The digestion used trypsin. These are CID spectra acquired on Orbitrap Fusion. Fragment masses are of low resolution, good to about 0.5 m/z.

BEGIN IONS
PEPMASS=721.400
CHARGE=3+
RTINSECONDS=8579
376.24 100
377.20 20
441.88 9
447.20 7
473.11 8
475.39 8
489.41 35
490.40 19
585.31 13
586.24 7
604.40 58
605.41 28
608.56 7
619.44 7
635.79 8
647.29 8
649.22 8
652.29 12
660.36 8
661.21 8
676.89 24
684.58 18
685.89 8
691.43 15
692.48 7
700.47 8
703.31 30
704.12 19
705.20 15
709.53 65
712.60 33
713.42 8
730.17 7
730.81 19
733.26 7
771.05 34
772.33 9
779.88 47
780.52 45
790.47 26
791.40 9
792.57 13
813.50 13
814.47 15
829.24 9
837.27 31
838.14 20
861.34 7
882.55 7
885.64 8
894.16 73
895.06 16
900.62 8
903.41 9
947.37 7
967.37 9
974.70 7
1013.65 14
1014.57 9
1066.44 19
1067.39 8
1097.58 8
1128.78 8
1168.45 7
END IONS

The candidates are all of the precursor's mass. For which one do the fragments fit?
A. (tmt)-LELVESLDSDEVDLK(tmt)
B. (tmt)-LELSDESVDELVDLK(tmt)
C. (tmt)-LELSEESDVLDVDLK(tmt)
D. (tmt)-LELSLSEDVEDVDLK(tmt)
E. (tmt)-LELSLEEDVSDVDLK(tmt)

A

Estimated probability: 99%
Peak annotations: y1+ 376.24 | y1+ 13C 377.20 | y2+ 489.41 | b3+ 585.31 | y3+ 604.40 | y3+ 13C 605.41 | b9++ 608.56 | b4+ 684.58 | y4+ 703.31 | b11++ or y11-H2O++ 730.81 | b12-H2O++ 771.05 | b12++ 779.88 | b5+ 813.50 | y5-H2O+ 814.47 | b6-H2O+ 882.55 | b14++ 894.16 | b6+ 900.62 | b7+ 1013.65 | b7+ 13C 1014.57 | b8+ 1128.78